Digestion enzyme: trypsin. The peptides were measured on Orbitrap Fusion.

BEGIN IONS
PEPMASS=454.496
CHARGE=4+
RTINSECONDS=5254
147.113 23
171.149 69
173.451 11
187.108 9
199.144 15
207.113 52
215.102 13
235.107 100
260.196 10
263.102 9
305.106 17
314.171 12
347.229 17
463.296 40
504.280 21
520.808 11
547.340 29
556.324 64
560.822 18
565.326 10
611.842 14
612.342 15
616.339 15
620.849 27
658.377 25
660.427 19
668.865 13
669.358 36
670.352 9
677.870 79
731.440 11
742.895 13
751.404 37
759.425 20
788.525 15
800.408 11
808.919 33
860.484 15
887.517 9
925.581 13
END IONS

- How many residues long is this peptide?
  The peptide has 16 residues.

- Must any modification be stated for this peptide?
  No modification to report.

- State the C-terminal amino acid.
  Residue: lysine (K).

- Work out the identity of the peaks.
  - y1 +K, 147.113
- y2 +I, 260.196
- y3 +S, 347.229
- y5 +SL, 547.340
- y6 +I, 660.427
- y7 +K, 788.525
- y8 +H, 925.581
- y8^2, 463.296
- y9^2 +D, 520.808
- y10^2 +A, 556.324
- y11^2 +E, 620.849
- y12^2 +N, 677.870
- y13^2 +F, 751.404
- y14^2 +D, 808.919
- b2 +VV, 199.144
- b3 +D, 314.171
- y11-H2O^2, 611.842
- y12-H2O^2, 668.865
- y12-NH3^2, 669.358
- y13-NH3^2, 742.895
- y14-NH3^2, 800.408
- a2, 171.149
- internal-VD-CO, 187.108
- internal-VD, 215.102
- internal-DF-CO, 235.107
- internal-DF, 263.102
- y11-H2O^2+i, 612.342

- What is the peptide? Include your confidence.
  VVDFNEADHKISLSIK (prob. 99%)

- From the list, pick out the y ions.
  y1, y2, y3, y5, y6, y7, y8, y9, y10, y11, y12, y13 and y14.

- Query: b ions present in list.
  b2 and b3.

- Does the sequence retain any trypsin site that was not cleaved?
  Missed cleavages: 1; C-terminal to K10.